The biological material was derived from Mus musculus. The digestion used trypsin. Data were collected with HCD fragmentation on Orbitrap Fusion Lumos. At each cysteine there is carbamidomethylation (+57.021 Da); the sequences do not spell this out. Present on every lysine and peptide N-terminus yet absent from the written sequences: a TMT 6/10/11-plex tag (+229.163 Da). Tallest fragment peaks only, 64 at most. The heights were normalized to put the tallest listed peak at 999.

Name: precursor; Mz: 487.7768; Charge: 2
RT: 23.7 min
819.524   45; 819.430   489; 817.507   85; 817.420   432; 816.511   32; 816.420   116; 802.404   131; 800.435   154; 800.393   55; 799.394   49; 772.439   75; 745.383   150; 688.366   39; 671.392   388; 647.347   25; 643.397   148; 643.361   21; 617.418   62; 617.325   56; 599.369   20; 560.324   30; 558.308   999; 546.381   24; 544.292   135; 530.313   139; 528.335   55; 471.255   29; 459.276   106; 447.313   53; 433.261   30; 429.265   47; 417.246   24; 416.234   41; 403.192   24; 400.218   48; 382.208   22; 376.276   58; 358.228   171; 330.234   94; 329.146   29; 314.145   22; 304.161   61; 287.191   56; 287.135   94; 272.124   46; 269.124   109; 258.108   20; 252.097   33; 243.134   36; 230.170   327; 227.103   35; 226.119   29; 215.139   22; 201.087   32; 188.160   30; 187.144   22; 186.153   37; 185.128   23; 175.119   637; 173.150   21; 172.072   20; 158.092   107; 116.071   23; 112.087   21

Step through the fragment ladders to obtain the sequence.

The precursor ion (m/z 487.7768, charge 2+) has a neutral mass of 973.539 Da.

From the C-terminus, the y series, with water plus one proton (19.018) as its origin:
y1 175.119: +156.101 = R
y2 304.161: +129.042 = E
y3 417.246: +113.085 = L/I
y5 617.325: +200.079 = a gap that fits A + E (order open)
y6 688.366: +71.041 = A
Subtract the last y ion from the whole peptide (MH+): 286.18 = G with the terminal +229.16

The b series is read from the N-terminus and starts from a proton (1.007):
b1 287.191: +286.184 = G with the terminal +229.16
b2 358.228: +71.037 = A
b4 558.308: +200.080 = a gap that fits A + E (order open)
b5 671.392: +113.084 = L/I
b6 800.435: +129.043 = E
Gap between the last b ion and the whole peptide (MH+, less water): 156.10 = R

These singly charged ions give only part of the sequence: GA(200.080 Da)LER. L = Leu or Ile.

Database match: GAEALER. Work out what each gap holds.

Gap 200.080 -> EA (200.080)
Its calculated mass is 973.540 Da, and the precursor gives 973.539.

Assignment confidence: strong, 90%
Fragment ions: 558.31: b4; 175.12: y1; 671.39: b5; 230.17: intact tag; 358.23: b2; 800.44: b6; 643.40: a5; 530.31: a4; 158.09: y1-NH3; 459.28: a3; 287.14: y2-NH3; 330.23: a2; 772.44: a6; 304.16: y2; 617.33: y5; 287.19: b1; 400.22: y3-NH3; 272.12: internal AEA; 688.37: y6; 243.13: internal LE; 201.09: internal AE; 471.26: y4-NH3; 417.25: y3; 185.13: internal AL; 215.14: internal LE-CO; 112.09: imm(R-NH3)